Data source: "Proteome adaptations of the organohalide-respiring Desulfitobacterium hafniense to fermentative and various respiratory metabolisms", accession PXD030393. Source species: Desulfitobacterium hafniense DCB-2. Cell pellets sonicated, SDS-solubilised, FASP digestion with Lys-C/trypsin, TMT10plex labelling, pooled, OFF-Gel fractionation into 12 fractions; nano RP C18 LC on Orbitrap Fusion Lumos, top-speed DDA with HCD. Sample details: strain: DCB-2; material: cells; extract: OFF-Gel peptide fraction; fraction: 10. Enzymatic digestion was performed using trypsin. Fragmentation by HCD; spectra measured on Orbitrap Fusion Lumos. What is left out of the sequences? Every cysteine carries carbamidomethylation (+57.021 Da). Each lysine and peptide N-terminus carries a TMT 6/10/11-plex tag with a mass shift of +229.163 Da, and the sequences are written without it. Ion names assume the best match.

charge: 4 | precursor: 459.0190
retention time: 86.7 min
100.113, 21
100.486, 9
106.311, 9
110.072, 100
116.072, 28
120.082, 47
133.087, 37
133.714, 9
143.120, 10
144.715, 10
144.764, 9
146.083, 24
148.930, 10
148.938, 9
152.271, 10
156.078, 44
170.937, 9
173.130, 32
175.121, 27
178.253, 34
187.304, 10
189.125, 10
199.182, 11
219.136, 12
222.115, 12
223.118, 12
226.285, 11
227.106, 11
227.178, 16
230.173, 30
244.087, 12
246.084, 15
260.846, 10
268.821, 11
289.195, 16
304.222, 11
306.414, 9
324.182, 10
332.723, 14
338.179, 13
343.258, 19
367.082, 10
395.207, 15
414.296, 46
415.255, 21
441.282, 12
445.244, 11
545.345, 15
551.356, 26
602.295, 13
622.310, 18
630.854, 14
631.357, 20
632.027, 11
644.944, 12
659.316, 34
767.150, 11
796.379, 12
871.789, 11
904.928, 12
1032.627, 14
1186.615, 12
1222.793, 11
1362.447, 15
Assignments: [(110.072, "imm. H"), (120.082, "imm. F"), (175.121, "y1"), (230.173, "intact tag"), (332.723, "b4 2+"), (343.258, "b1"), (414.296, "b2"), (551.356, "b3"), (602.295, "y6"), (659.316, "y7"), (796.379, "y8")]
Likeliest peptide: LAHLLLFHGGSGPER, 99%
Modifications: only the fixed ones
Molecular formula: C81[13C]4H134N23[15N]O21
Calculated monoisotopic mass: 1832.0260 Da
Matched intensity: 32%
Backbone bonds with an ion: 8 of 14
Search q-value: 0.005
Measured neutral mass: 1832.047 Da